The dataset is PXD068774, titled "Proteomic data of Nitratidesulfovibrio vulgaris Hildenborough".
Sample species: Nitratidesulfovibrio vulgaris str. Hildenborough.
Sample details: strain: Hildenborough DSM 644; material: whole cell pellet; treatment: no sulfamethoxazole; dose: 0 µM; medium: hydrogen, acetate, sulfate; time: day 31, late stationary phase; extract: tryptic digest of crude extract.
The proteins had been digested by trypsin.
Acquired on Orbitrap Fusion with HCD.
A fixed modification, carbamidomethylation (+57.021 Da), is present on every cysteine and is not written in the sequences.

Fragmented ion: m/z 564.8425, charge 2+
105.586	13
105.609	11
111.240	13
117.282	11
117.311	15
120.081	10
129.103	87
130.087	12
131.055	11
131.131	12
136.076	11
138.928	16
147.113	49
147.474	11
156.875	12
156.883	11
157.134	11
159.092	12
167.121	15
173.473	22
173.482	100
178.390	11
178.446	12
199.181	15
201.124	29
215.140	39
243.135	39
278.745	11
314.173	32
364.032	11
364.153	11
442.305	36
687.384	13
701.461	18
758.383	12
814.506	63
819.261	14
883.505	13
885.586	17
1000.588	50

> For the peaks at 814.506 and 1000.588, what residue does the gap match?
For a gap of 186.082, the match is tryptophan (W), with residue mass 186.079.

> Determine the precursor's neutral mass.
1127.670 Da, i.e. (m/z − 1.00728) × 2.

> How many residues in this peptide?
The peptide has 10 residues.

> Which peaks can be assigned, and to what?
y1-H2O (129.103), y1-NH3 (130.087), y1 (147.113), imm(W) (159.092), y4 (442.305), b6 (687.384), y8 (814.506), b8 (883.505), y9 (1000.588)

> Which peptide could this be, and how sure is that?
KWGTLTPVVK, probability 99%

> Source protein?
Heterodisulfide reductase, iron-sulfur-binding subunit, putative (DVU_0849, Q72DT0), residues 30 to 39.

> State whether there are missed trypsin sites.
No cut occurred after K1, so the count is 1.

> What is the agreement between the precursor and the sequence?
Calculated m/z: 564.8424; error: +0.1 ppm.